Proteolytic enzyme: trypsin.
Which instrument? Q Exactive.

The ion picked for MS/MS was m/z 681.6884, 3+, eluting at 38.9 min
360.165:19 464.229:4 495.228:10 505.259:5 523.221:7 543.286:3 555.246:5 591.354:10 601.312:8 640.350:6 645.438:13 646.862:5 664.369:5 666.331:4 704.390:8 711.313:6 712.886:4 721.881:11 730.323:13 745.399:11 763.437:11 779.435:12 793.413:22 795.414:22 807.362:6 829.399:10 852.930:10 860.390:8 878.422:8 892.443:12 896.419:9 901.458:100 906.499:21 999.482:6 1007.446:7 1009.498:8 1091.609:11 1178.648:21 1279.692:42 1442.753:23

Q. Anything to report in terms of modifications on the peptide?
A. Yes. Mods: carbamidomethylation on K9.

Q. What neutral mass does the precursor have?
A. 2042.043 Da, obtained as 3 × (m/z − 1.00728).

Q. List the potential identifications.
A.
  IQPDFYTSK(cam)ISDFLSPK - 90%

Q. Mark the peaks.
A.
591.35: y5
793.41: y7 +SD
906.50: y8 +I
1091.61: y9 +K(cam)
1178.65: y10 +S
1279.69: y11 +T
640.35: y11++
1442.75: y12 +Y
721.88: y12++
795.41: y13++ +F
852.93: y14++ +D
901.46: y15++ +P
712.89: y12-H2O++
892.44: y15-H2O++
523.22: internal PDFY

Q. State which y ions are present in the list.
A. y5, y7, y8, y9, y10, y11, y12, y13, y14 and y15.